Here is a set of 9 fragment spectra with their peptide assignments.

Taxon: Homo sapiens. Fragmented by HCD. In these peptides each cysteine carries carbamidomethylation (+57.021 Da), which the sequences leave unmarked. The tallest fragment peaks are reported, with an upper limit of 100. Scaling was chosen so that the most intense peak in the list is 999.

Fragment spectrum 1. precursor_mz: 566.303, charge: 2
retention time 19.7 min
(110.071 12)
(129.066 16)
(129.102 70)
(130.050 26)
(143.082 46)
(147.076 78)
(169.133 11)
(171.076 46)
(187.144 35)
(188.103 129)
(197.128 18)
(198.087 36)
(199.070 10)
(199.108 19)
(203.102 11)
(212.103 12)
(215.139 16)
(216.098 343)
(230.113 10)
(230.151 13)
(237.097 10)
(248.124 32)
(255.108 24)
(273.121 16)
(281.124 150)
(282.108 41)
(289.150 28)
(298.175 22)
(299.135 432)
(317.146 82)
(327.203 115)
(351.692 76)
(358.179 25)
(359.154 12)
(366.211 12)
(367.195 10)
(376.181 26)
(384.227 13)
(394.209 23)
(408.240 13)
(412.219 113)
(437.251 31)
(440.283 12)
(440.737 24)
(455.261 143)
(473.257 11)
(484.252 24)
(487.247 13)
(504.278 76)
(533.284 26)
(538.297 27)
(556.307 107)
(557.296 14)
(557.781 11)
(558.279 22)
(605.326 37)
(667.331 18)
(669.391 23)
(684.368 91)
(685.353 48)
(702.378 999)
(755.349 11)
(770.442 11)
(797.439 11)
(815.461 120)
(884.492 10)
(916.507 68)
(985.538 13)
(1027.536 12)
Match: NTTIPTKQTQ
Estimated confidence: 0.99
Chemical formula: C47H82N14O18
Annotation:
702.378  y6
299.135  b3-H2O
216.098  b2
455.261  internal PTKQ
188.103  a2
815.461  y7
327.203  internal PTK
412.219  b4-H2O
556.307  internal PTKQT
684.368  y6-H2O
317.146  b3
147.076  y1
351.692  y6 2+
504.278  y4
916.507  y8
685.353  y6-NH3
605.326  y5
198.087  b2-H2O
187.144  internal TI-CO
248.124  y2
289.150  a3
376.181  y3
130.050  y1-NH3
199.108  internal PT
197.128  internal TI-H2O
215.139  internal TI
129.066  y1-H2O
557.296  prec-H2O 2+
985.538  b9
230.151  internal TK
487.247  y4-NH3
359.154  y3-NH3
440.283  internal IPTK
203.102  internal TT
230.113  y2-H2O
199.070  b2-NH3

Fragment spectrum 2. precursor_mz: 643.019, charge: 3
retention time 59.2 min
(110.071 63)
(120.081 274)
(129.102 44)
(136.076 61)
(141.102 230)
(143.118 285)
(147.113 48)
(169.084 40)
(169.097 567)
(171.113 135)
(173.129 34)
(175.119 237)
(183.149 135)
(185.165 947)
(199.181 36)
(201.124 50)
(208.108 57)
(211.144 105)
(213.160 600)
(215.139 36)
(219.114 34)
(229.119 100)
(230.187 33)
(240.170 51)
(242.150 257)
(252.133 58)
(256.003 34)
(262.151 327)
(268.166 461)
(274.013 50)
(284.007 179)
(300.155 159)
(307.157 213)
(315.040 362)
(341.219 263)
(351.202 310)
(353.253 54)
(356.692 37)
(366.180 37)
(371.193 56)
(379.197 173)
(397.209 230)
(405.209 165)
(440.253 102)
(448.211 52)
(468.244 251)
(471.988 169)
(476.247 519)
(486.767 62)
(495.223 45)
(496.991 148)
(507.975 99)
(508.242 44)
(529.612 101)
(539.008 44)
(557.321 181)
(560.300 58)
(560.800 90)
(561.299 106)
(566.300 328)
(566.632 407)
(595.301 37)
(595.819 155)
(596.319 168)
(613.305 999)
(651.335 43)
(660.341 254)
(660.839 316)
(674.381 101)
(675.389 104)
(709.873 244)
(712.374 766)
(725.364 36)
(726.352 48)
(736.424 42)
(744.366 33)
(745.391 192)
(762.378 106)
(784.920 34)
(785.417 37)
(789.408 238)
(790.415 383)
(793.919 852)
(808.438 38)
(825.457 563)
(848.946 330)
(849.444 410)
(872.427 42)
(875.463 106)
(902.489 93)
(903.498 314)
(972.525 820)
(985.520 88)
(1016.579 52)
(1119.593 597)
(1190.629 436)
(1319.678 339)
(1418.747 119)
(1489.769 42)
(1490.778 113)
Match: VLQPAVEAFFLVHATER
Estimated confidence: 0.99
Chemical formula: C90H139N23O24 | Taxon: Homo sapiens
Annotation:
613.305  y5
185.165  a2
793.919  y14 2+
972.525  y8
712.374  y6
213.160  b2
1119.593  y9
169.097  internal PA
825.457  y7
476.247  y4
268.166  internal PAV
1190.629  y10
849.444  y15-NH3 2+
1319.678  y11
848.946  y15-H2O 2+
660.839  y11 2+ M+1
143.118  internal AV-CO
120.081  imm. F
341.219  b3
242.150  internal LQ
660.341  y11 2+
468.244  internal PAVEA
709.873  y12 2+
175.119  y1
141.102  internal PA-CO
397.209  internal PAVE
307.157  y5 2+
745.391  y13 2+
596.319  y10 2+ M+1
405.209  y3
300.155  internal AVE
595.819  y10 2+
171.113  internal AV
1418.747  y12
529.612  y14 3+
229.119  internal VE
110.071  imm. H
486.767  y8 2+
560.300  y9 2+
371.193  internal AVEA
201.124  internal VE-CO
495.223  internal EAFF
651.335  y11-H2O 2+
1489.769  y13
808.438  y7-NH3
785.417  y14-H2O 2+ M+1
356.692  y6 2+
595.301  y5-H2O
366.180  internal AFF
219.114  internal AF
784.920  y14-H2O 2+

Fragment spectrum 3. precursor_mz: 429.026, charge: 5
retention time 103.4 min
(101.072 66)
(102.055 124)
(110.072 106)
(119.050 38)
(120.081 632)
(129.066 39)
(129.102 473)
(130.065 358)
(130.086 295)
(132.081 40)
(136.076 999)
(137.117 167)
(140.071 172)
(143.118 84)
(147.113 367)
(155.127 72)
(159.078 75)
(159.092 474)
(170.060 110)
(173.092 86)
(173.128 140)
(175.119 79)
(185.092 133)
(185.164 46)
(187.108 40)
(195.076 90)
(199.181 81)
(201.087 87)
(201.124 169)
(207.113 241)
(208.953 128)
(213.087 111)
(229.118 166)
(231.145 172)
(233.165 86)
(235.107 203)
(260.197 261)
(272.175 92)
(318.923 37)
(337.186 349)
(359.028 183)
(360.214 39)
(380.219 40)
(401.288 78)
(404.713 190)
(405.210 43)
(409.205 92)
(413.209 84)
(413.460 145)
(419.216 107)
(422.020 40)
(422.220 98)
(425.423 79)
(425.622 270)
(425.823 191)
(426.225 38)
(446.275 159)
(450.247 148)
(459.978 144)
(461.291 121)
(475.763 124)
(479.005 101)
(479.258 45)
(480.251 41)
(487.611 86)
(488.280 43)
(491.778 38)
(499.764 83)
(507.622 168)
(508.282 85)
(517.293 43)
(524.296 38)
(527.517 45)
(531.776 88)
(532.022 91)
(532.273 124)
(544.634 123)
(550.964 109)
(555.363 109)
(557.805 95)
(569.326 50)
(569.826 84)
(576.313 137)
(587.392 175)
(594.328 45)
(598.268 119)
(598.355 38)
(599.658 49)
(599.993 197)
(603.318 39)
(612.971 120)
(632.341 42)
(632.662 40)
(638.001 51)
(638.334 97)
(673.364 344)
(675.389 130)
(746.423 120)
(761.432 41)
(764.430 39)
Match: QTDFEHRIPKEQWWLK
Estimated confidence: 0.90
Chemical formula: C100H145N27O26
Annotation:
120.081  imm. F
159.092  imm. W
129.102  y1-H2O
147.113  y1
130.086  y1-NH3
425.622  prec-NH3 5+
260.197  y2
425.823  prec-NH3 5+ M+1
507.622  y11 3+
446.275  y3
102.055  imm. E
213.087  b2-NH3
110.072  imm. H
638.334  y14 3+ M+1
557.805  y8 2+
425.423  prec-H2O 5+
101.072  a1
638.001  y14 3+
599.658  y13 3+

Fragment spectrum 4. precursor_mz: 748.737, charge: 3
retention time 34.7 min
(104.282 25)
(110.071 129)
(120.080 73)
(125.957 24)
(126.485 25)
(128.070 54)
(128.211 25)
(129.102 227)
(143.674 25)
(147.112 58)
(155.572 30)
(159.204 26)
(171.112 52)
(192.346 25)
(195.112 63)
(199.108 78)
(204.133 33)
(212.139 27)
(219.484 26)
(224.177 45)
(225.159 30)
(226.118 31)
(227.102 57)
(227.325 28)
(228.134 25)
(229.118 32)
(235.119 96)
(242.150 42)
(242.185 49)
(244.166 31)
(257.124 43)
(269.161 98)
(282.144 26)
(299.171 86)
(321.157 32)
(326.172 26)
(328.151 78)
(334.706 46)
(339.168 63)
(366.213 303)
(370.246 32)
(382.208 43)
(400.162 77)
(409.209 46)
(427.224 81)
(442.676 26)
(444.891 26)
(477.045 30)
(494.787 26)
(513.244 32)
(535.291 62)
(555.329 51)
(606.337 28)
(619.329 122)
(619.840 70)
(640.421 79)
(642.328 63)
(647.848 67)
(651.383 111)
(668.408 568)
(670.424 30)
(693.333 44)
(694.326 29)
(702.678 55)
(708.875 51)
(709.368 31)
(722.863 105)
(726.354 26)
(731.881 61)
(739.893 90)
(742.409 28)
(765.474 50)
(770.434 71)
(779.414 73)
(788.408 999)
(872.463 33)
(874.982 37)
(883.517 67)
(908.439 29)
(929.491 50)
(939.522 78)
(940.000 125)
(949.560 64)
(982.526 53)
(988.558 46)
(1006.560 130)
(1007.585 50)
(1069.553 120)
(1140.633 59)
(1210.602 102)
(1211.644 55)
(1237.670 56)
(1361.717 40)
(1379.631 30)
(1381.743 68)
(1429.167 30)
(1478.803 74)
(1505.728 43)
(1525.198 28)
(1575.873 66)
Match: KLQQGIPPSGPAGELKFEPHI at M+1
Estimated confidence: 0.90
Chemical formula: C103H163N27O29 | Taxon: Homo sapiens
Annotation:
788.408  y15 2+
668.408  b6
366.213  y3
1006.560  b10
110.071  imm. H
619.329  y11 2+
1069.553  y9
651.383  b6-NH3
269.161  y2
235.119  internal PH
739.893  y14 2+
299.171  internal QGI
640.421  a6
939.522  b18 2+
199.108  internal EP-CO
779.414  y15-H2O 2+
120.080  imm. F
770.434  y6
647.848  y12 2+
883.517  y7
949.560  b9
642.328  y5
195.112  internal PP
339.168  internal PPSG
535.291  y9 2+
227.102  internal EP
1237.670  y11
171.112  internal GI
555.329  b5
765.474  b7
242.185  b2
988.558  b10-H2O
334.706  b6 2+
224.177  b2-H2O
257.124  internal QQ
242.150  internal LQ
874.982  b17 2+
370.246  b3
226.118  internal GPA
225.159  b2-NH3
742.409  prec-H2O 3+
282.144  internal PPS
494.787  b10-H2O 2+

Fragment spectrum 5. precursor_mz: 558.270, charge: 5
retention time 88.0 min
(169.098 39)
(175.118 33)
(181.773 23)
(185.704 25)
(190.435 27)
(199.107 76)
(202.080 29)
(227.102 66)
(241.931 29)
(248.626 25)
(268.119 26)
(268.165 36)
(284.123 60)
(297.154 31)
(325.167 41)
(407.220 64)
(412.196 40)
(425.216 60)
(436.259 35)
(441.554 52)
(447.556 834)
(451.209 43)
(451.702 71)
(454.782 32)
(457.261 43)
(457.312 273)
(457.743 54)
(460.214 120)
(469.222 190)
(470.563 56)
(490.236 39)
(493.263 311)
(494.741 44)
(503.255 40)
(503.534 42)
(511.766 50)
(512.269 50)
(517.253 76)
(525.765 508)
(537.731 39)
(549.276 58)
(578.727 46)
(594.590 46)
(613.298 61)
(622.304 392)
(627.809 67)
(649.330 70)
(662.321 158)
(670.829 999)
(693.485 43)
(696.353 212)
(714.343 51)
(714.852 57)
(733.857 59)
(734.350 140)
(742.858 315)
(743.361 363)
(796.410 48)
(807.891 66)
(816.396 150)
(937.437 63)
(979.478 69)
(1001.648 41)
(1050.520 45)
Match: (ac)-M(ox)KPPGGESSNLFGSPEEATPSSRPNR
Estimated confidence: 0.90
Chemical formula: C116H183N35O43S | Taxon: Homo sapiens
Annotation:
670.829  y12 2+
447.556  y12 3+
622.304  y11 2+
743.361  y14 2+ M+1
742.858  y14 2+
493.263  y9 2+
662.321  y12-NH3 2+
816.396  y15 2+
734.350  y14-NH3 2+
199.107  internal TP
227.102  internal PE
807.891  y15-NH3 2+
407.220  y7 2+
613.298  y11-H2O 2+
733.857  y14-H2O 2+
549.276  y10-NH3 2+
457.743  y8 2+
714.343  y13 2+
796.410  y7-NH3
175.118  y1
202.080  internal SN

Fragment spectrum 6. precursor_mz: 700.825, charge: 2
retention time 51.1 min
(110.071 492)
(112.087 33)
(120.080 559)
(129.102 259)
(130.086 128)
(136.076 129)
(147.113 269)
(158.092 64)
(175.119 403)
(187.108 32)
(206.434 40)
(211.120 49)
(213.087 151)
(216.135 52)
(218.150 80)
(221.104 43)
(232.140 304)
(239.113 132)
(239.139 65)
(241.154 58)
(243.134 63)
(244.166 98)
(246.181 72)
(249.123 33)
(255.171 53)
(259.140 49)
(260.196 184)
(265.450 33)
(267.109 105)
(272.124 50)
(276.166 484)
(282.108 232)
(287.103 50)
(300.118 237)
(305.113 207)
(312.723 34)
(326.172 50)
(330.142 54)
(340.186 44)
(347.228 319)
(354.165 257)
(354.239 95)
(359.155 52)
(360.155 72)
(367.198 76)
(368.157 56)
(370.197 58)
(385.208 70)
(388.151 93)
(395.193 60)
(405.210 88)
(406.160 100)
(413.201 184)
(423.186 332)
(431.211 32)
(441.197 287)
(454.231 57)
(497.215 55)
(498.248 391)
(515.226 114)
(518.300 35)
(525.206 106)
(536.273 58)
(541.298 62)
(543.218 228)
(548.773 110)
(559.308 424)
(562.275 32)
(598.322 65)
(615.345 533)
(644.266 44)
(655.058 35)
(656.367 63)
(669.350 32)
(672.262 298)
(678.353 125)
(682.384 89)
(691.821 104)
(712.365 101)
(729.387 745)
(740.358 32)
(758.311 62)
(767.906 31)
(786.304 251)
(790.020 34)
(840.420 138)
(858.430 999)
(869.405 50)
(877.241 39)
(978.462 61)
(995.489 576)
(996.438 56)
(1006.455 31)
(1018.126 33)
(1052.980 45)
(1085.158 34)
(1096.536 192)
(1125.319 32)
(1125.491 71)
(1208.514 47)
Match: (ac)-DFTHENPLETR
Estimated confidence: 0.99
Chemical formula: C60H89N17O22 | Taxon: Homo sapiens
Annotation:
858.430  y7
729.387  y6
995.489  y8
120.080  imm. F
615.345  y5
110.071  imm. H
276.166  y2
175.119  y1
498.248  y8 2+
672.262  b5
786.304  b6
543.218  b4
305.113  b2
1096.536  y9
840.420  y7-H2O
239.113  internal TH
515.226  a4
548.773  y9 2+
525.206  b4-H2O
267.109  internal HE
691.821  prec-H2O 2+
712.365  y6-NH3
406.160  b3
388.151  b3-H2O
405.210  y3
1125.491  b9
598.322  y5-NH3
158.092  y1-NH3
243.134  internal LE
758.311  a6
978.462  y8-NH3
454.231  internal ENPL
368.157  internal THE
996.438  b8
287.103  b2-H2O
259.140  y2-NH3
211.120  internal TH-CO
1208.514  b10-H2O
340.186  internal PLE
644.266  a5
221.104  internal TH-H2O
249.123  internal FT
112.087  imm. R-NH3

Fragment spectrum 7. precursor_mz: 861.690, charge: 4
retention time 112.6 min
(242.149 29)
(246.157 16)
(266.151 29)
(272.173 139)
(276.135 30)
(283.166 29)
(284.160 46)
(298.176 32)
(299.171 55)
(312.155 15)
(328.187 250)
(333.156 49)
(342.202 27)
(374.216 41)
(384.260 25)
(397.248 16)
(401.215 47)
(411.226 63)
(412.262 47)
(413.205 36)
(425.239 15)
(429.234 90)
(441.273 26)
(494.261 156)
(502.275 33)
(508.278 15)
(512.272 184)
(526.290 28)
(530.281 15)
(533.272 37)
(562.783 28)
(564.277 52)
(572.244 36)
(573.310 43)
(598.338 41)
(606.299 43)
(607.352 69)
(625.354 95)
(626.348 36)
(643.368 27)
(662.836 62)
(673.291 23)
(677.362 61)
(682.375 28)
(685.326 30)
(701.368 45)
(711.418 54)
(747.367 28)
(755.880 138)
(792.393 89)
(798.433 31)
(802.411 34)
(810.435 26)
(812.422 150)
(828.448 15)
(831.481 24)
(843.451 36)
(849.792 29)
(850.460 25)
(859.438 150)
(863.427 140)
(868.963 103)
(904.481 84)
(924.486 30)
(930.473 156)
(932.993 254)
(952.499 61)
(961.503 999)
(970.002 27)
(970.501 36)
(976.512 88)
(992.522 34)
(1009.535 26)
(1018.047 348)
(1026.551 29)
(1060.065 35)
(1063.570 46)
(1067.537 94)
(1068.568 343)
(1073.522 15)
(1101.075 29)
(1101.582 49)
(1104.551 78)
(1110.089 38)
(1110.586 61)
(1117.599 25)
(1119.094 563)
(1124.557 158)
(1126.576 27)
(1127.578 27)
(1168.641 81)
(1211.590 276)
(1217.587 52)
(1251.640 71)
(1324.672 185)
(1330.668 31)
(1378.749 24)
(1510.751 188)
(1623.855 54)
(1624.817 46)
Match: DGAGPPDLRDLVTTLGGALLWLSGHAGTQAQGAAR at M+1
Estimated confidence: 0.85
Next best: DGAGPPDLR(cit)DLVTTLGGALLWLSGHAGTQAQGAAR, 0.05
Chemical formula: C149H240N46O48 | Taxon: Homo sapiens
Annotation (top candidate):
961.503  y20 2+
1119.094  y23 2+
1018.047  y21 2+
1068.568  y22 2+
1211.590  y13
932.993  y19 2+
328.187  internal DLV
1510.751  y15
1324.672  y14
1124.557  y12
930.473  y10
812.422  y16 2+
859.438  y9
755.880  y15 2+
868.963  y17 2+
1067.537  y11
429.234  internal DLVT
904.481  y18 2+
662.836  y14 2+
1110.586  y23-NH3 2+
952.499  y20-H2O 2+
299.171  internal LGGA
701.368  y7
606.299  y13 2+
573.310  y6
374.216  y4
1110.089  y23-H2O 2+
1060.065  b21 2+
802.411  y8
502.275  y5
924.486  y19-NH3 2+
242.149  internal GAL
562.783  y12 2+
747.367  y15-NH3 2+
1009.535  y21-NH3 2+
246.157  y2

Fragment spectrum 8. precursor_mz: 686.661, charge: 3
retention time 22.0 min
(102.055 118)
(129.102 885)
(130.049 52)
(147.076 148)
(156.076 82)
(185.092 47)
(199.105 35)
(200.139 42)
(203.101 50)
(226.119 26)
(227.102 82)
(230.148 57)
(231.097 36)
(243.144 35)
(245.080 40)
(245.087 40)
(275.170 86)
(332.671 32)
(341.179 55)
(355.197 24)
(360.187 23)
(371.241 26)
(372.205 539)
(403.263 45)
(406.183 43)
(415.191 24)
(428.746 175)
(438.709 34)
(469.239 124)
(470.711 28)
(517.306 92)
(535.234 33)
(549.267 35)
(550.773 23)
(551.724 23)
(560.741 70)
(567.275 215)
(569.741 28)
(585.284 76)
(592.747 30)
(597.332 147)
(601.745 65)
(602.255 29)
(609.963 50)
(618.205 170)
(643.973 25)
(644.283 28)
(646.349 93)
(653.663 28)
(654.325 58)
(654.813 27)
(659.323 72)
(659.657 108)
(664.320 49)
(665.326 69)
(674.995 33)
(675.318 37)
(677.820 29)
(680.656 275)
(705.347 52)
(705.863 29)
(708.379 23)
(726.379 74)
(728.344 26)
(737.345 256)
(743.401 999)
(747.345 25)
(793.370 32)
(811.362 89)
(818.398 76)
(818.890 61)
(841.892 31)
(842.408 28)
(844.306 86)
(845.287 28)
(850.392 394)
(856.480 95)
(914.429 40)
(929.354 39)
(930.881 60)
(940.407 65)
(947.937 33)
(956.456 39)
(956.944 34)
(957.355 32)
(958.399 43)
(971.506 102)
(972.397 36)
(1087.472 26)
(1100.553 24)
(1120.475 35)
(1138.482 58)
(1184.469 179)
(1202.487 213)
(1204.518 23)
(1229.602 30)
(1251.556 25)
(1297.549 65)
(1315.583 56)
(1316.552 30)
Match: ETKPEPM(ox)EEDLPENKKQ
Estimated confidence: 0.99
Chemical formula: C86H140N22O34S | Taxon: Homo sapiens
Annotation:
743.401  y6
372.205  y6 2+
850.392  y14 2+
680.656  prec-H2O 3+
737.345  y12 2+
567.275  b5-H2O
1202.487  b10
1184.469  b10-H2O
428.746  y7 2+
618.205  internal PM(ox)EED
147.076  y1
597.332  internal PENKK
469.239  internal PENK
102.055  a1
971.506  y8
856.480  y7
646.349  y5
517.306  y4
811.362  b7-H2O
275.170  y2
227.102  internal PE
585.284  b5
818.398  y14-CH4SO 2+
726.379  y6-NH3
665.326  prec-CH4SO 3+
601.745  b10 2+
940.407  b8-H2O
1297.549  b11-H2O
1138.482  b10-CH4SO
230.148  internal TK
341.179  b3-H2O
705.347  y12-CH4SO 2+
130.049  y1-NH3
203.101  a2
609.963  y15 3+
664.320  b6-H2O
403.263  y3
406.183  b7-H2O 2+
956.456  b16 2+
231.097  b2
243.144  internal NK
199.105  internal PE-CO
947.937  b16-NH3 2+
332.671  b6-H2O 2+
1229.602  y10
470.711  b8-H2O 2+
371.241  internal NKK
728.344  y12-H2O 2+
1100.553  y9
355.197  internal KPE
415.191  b7 2+

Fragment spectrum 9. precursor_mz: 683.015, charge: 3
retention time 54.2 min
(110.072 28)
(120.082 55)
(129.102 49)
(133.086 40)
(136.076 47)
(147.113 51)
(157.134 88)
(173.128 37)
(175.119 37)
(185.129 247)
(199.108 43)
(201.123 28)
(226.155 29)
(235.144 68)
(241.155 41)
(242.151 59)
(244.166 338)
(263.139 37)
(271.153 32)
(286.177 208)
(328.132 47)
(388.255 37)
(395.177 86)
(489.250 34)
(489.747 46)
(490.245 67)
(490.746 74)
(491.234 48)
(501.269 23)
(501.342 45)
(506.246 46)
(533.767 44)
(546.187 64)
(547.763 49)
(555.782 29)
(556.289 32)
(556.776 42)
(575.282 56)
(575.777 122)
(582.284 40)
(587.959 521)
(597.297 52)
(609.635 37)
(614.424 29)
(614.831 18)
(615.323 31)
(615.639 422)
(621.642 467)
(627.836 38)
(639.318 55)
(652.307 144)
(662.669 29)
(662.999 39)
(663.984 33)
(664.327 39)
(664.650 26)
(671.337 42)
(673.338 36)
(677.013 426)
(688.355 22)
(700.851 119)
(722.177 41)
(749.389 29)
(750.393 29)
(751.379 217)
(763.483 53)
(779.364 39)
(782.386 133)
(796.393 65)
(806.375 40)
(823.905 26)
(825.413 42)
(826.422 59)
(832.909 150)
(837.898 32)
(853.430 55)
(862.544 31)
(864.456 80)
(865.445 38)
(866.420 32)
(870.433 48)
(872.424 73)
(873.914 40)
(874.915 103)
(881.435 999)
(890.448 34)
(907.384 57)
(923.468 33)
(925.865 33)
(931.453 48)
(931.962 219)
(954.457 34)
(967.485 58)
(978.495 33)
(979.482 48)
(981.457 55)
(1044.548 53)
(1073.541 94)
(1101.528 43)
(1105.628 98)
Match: LATPTYGDLNHLVSATMSGV
Estimated confidence: 0.90
Chemical formula: C89H143N23O30S | Taxon: Homo sapiens
Annotation:
881.435  y17 2+
587.959  y17 3+
621.642  y18 3+
677.013  prec-H2O 3+
185.129  b2
931.962  y18 2+
751.379  y8
286.177  b3
832.909  y16 2+
652.307  y7
782.386  y15 2+
700.851  y14 2+
157.134  a2
864.456  y9
872.424  y17-H2O 2+
967.485  y19 2+
136.076  imm. Y
110.072  imm. H
823.905  y16-H2O 2+
501.269  y10 2+
614.831  y12 2+